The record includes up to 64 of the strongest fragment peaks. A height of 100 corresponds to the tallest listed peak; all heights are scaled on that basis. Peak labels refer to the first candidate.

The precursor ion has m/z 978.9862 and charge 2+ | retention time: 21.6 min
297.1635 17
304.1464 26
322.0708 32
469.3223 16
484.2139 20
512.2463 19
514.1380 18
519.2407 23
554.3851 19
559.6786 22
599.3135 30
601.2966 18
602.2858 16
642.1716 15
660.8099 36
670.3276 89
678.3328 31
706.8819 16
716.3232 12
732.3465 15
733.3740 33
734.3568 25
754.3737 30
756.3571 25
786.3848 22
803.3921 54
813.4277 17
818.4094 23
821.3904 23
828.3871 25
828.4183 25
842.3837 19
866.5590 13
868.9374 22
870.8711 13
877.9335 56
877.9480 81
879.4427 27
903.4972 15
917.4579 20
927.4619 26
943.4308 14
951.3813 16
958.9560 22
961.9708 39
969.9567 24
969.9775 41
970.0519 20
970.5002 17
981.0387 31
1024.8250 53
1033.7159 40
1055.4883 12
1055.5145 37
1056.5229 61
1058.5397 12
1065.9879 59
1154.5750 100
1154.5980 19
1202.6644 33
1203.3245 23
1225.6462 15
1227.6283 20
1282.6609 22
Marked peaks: y3 (304.1464); y5 (519.2407); y8 (732.3465); y9 (803.3921); b7 (756.3571); b10 (1055.5145); b11 (1154.5750); b13 (1282.6609); b14++ (670.3276); b18++ (877.9335); b16-H2O++ (754.3737); b17-H2O++ (818.4094); b18-H2O++ (868.9374); b19-H2O++ (917.4579); precursor-H2O++ (969.9775)
What it could be:
- RQVADEGDALVAGGVSQTPS (confidence 0.90)
Modifications: none
Formula: C80H133N25O32
Theoretical neutral mass: 1955.9548 Da
Share of listed intensity explained: 32%
Bond coverage: 9 of 19
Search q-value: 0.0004
Measured neutral mass: 1955.958 Da

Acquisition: The sample comes from Mus musculus. Experimental condition: material: liver; extract: endogenous peptide extract. The workflow contained no protease digestion step. The instrument used was timsTOF HT.